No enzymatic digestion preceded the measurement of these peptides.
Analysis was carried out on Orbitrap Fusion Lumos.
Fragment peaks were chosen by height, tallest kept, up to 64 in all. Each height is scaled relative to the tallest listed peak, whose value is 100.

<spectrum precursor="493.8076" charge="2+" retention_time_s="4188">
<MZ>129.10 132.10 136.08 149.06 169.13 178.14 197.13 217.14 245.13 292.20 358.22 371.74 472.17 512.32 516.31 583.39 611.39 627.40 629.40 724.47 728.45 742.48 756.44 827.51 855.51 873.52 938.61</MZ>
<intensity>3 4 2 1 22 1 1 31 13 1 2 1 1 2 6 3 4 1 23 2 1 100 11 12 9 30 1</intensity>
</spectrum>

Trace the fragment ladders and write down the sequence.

Since the precursor at m/z 493.8076 has charge 2+, its neutral mass is 985.601 Da.

Take water plus a proton (19.018) as the start and read the y series from the C-terminus:
y1 132.10: +113.08 = L/I
y ion 516.31: +384.21 = residues left unassigned
y ion 629.40: +113.09 = L/I
y ion 742.48: +113.08 = L/I
y ion 873.52: +131.04 = M
Remainder from the last y ion to MH+: 113.09 = L/I

b series from the N-terminal end, starting value H+ (1.007):
b2 245.13: +244.12 = possibly F + P, or L/I + M
b3 358.22: +113.09 = L/I
b5 627.40: +269.18 = possibly L/I + R
b6 756.44: +129.04 = E
b7 855.51: +99.07 = V
From the final b ion to the whole peptide (MH+ minus water): 113.09 = L/I

Given the precursor mass, the b ion at 627.40 and the y ion at 516.31 break bonds that are 156.09 apart: R

The peptide that matches is LMLLREVL, with a calculated mass of 985.599 Da. Caveat: nothing in these steps tells L from I.

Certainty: firm, 99%
Identified fragments:
132.10 → y1
217.14 → a2
245.13 → b2
358.22 → b3
371.74 → y6^2
512.32 → int. LLRE
516.31 → y4
611.39 → y5-18
627.40 → b5
629.40 → y5
724.47 → y6-18
728.45 → a6
742.48 → y6
756.44 → b6
827.51 → a7
855.51 → b7
873.52 → y7